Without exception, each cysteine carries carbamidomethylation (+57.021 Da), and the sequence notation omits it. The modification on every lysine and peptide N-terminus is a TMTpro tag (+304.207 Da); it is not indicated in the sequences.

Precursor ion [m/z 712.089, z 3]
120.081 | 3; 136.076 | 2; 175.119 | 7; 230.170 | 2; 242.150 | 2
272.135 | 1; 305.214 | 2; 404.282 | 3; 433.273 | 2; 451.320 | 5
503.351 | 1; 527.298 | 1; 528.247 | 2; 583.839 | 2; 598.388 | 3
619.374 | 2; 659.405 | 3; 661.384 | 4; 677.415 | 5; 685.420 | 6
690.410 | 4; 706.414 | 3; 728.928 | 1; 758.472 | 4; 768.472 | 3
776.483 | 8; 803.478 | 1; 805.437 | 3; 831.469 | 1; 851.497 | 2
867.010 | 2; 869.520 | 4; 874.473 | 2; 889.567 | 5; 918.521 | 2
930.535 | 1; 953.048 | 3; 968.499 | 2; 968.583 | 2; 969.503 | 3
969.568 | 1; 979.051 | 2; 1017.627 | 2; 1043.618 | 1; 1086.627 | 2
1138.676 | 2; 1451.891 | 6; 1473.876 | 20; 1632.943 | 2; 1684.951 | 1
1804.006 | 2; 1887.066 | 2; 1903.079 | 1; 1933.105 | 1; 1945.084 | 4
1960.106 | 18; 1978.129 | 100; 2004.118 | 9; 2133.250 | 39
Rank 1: unassigned
Observed mass: 2133.245 Da

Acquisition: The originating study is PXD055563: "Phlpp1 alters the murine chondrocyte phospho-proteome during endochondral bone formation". The origin of the sample is Mus musculus. Sample details: material: chondrocytes; extract: total protein (unenriched); fraction: 05. Digest: trypsin. Data acquired on Orbitrap Fusion Lumos.